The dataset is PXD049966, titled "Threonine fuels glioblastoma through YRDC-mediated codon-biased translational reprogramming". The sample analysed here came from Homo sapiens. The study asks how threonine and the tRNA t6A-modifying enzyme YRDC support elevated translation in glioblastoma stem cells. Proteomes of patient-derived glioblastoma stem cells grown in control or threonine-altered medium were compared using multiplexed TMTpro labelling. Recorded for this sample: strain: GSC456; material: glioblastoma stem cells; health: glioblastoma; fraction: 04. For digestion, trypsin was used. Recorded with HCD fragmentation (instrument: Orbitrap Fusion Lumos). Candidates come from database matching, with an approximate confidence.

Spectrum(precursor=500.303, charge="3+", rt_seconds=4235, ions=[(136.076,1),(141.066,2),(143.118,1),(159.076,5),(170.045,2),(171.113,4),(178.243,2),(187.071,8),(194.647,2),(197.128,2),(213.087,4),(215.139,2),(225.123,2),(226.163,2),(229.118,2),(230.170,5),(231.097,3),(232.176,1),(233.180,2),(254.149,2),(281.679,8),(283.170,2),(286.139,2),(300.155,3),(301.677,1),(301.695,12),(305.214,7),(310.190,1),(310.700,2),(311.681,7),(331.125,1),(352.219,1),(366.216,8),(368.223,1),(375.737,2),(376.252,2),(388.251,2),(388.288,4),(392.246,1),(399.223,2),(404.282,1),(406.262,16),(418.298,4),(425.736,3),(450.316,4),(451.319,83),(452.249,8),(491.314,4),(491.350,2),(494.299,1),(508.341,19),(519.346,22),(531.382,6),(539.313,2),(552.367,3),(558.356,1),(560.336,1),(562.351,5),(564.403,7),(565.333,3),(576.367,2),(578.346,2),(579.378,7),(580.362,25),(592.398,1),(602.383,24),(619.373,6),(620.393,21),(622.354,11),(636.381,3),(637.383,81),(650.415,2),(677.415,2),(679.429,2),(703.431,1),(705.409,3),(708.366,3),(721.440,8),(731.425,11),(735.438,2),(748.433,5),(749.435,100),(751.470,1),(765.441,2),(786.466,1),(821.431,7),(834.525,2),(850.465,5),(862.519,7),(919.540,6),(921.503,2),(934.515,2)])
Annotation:
ion	m/z
y1 +K(tmtpro)	451.319
y1++	226.163
y2 +E	580.362
y3 +G	637.383
y4++ +L	375.737
b1 +(tmtpro)-T	406.262
b2 +I	519.346
b3 +T	620.393
b4 +E	749.435
b5 +L	862.519
b6 +G	919.540
y2-H2O	562.351
y2-H2O++	281.679
y3-H2O	619.373
y3-H2O++	310.190
b3-H2O	602.383
b4-H2O	731.425
a2	491.350
a3	592.398
a4	721.440
a5	834.525
p-H2O+++	494.299
int. LG-CO	143.118
int. GE-CO	159.076
int. LG	171.113
int. GE	187.071
int. IT-H2O	197.128
int. TE-H2O	213.087
int. IT	215.139
int. TE	231.097
int. ELG	300.155
cleaved tag	305.214
Candidate: (tmtpro)-TITELGEK(tmtpro) (confidence 99%)
PTMs: a TMTpro tag on the N-terminus and a TMTpro tag on K8; Explained intensity: 70%; From protein: Dihydrolipoyllysine-residue succinyltransferase component of 2-oxoglutarate dehydrogenase complex, mitochondrial (DLST, P36957); Residues: 346-353; Species: Homo sapiens; Neutral mass: 1497.887 Da; Order taken from the database: none